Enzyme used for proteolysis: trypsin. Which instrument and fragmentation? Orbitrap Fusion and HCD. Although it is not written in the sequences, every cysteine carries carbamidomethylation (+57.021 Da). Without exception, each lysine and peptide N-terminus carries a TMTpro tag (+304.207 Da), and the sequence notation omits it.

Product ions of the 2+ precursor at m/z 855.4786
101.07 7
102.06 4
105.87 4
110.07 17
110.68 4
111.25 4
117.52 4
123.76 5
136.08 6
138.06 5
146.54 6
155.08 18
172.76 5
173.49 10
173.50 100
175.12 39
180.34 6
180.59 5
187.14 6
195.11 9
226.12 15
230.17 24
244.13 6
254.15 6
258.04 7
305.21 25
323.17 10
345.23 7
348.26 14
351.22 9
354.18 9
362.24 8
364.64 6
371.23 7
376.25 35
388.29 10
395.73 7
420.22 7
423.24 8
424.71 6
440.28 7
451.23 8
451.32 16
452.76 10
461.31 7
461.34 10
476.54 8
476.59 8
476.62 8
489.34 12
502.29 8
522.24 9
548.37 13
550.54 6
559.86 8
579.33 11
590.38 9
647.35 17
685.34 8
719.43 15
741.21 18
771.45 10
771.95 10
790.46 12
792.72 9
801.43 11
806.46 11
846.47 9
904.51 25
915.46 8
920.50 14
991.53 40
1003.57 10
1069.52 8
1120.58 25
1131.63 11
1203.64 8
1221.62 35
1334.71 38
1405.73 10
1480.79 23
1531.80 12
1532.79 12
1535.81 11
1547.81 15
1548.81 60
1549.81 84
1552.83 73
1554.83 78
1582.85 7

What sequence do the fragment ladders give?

The precursor at m/z 855.4786, charge 2+, has a neutral mass of 1708.943 Da.

y ladder from the C-terminus, baseline water + proton = 19.018:
y1 175.12: +156.10 = R
y3 345.23: +170.11 = a gap that may be A + V, or G + L/I (this step gives no order)
y5 579.33: +234.10 = a gap that may be A + Y, or F + S, or H + P (this step gives no order)
y7 806.46: +227.13 = a gap that may be A + R, or L/I + N, or Q + V (this step gives no order)
y8 920.50: +114.04 = N
y9 991.53: +71.03 = A
y10 1120.58: +129.05 = E
y11 1221.62: +101.04 = T
y12 1334.71: +113.09 = L/I
From: last y ion; to: whole peptide (MH+); difference: 375.24 = A with the terminal +304.21

Reading from the N-terminal end, the b series starts at a proton (1.007):
b1 376.25: +375.24 = A with the terminal +304.21
b2 489.34: +113.09 = L/I
b3 590.38: +101.04 = T
b4 719.43: +129.05 = E
b5 790.46: +71.03 = A
b6 904.51: +114.05 = N
b7 1003.57: +99.06 = V
b8 1131.63: +128.06 = Q

From these steps alone: ALTEANVQ{234.10}{170.11}R. I and L are not distinguished.

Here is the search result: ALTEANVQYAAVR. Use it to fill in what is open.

The gap of 234.10 is YA, calculated 234.100.
The gap of 170.11 is AV, calculated 170.106.
Its calculated mass is 1708.943 Da, and the precursor gives 1708.943.

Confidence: very high
Peaks accounted for: {"y1": 175.12, "y3": 345.23, "y5": 579.33, "y7": 806.46, "y8": 920.50, "y9": 991.53, "y10": 1120.58, "y11": 1221.62, "y12": 1334.71, "b1": 376.25, "b2": 489.34, "b3": 590.38, "b4": 719.43, "b5": 790.46, "b6": 904.51, "b7": 1003.57, "b8": 1131.63, "a1": 348.26, "a2": 461.34, "parent-H2O++": 846.47, "imm Q": 101.07, "imm E": 102.06, "imm Y": 136.08, "whole tag": 305.21}